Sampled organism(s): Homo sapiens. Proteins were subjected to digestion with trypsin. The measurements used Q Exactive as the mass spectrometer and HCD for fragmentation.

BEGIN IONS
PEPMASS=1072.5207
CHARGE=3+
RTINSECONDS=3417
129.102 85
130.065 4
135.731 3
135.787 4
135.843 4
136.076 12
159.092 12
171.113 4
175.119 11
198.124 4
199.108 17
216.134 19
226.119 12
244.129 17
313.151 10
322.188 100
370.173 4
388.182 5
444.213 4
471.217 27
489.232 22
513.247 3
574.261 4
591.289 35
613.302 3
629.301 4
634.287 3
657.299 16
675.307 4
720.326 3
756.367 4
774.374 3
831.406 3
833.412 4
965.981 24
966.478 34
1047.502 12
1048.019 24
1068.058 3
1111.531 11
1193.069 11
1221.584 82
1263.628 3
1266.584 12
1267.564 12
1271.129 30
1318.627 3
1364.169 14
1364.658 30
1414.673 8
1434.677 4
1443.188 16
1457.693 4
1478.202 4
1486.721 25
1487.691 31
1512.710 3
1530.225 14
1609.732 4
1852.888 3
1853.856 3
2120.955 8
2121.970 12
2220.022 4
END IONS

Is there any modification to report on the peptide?
Yes, the following: carbamidomethylation on the N-terminus.

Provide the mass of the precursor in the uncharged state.
With 1.00728 as the proton mass, (m/z − 1.00728) × 3 = 3214.540 Da.

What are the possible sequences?
1. [+57.0215]-VSSGTWVGYQYPGYRGYQYLLEPGDFR (90%)

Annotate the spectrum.
y2 (322.188); a1 (129.102); y20^2 (1221.584); y5 (591.289); y16^2 isotope (966.478); y21^2 (1271.129); b5-18 (471.217); y25^2 (1486.721); y16^2 (965.981); b5 (489.232); a2 (216.134); b2 (244.129); b6-18 (657.299); y24^2 (1443.188); y22^2 (1364.169); y26^2 (1530.225); y17^2 (1047.502); immonium W (159.092); b11-18 (1267.564); b2-18 (226.119); immonium Y (136.076); y1 (175.119); y18^2 (1111.531); y19^2 (1193.069); b3-18 (313.151); y23^2 (1414.673); b4 (388.182); y25-17^2 (1478.202); y24-17^2 (1434.677); b4-18 (370.173); b6 (675.307); b7-18 (756.367); y12 (1457.693); y5-17 (574.261); y7 (833.412); b7 (774.374); b8 (831.406); b26-17^2 (1512.710); y6 (720.326)

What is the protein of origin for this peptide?
Beta-crystallin B1 (CRYBB1, P53674), residues 188 to 214.